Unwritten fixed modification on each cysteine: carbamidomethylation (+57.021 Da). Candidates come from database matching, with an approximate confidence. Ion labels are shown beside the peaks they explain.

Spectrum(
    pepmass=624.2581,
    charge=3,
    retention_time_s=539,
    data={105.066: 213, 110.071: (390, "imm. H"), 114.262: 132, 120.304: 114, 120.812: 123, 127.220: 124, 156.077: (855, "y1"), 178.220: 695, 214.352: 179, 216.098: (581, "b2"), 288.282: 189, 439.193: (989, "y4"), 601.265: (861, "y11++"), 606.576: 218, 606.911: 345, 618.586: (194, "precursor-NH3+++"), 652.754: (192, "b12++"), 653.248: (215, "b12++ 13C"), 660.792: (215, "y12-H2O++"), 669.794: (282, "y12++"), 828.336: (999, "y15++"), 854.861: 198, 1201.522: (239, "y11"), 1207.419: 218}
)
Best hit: SQDSDHPPSHDTQPGEH, good
Modified residues: none; Monoisotopic mass: 1869.7514 Da; Precursor mass error: +0.6 ppm; Share of listed intensity explained: 69%; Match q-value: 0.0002; Measured neutral mass: 1869.752 Da

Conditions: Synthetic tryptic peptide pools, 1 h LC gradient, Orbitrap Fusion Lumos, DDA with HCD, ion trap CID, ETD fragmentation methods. The method of fragmentation was HCD. The peptides are synthetic standards.